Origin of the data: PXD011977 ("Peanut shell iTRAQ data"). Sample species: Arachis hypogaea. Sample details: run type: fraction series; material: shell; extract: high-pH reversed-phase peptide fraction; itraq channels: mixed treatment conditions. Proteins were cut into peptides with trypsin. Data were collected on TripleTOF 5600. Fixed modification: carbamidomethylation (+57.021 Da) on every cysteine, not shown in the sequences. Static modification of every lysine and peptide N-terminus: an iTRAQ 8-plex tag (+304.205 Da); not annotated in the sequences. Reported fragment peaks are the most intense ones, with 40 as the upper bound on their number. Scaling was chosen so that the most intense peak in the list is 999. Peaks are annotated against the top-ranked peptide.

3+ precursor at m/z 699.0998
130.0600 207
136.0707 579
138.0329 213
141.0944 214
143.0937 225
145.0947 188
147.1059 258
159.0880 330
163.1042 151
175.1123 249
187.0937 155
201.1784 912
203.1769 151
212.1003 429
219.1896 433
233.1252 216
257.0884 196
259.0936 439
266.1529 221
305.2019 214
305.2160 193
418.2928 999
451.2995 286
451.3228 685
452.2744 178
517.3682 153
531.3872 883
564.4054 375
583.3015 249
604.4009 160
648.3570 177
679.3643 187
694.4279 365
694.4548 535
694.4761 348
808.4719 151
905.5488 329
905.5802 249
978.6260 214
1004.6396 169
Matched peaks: y1 = 451.3228 | y2 = 564.4054 | y4 = 808.4719 | b1 = 418.2928 | b2 = 531.3872 | b3 = 694.4548 | b5 = 905.5488 | y5-H2O^2+ = 452.2744 | intact tag = 305.2160
Candidates, best first:
1. LLYPNVIGIDELK (prob. 0.99)
PTMs: only the fixed ones
Precursor mass error: +10.8 ppm
Backbone bonds with an ion: 7 of 12
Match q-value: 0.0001
Residues whose order the peaks leave open: P4-N5, V6-I9, D10-E11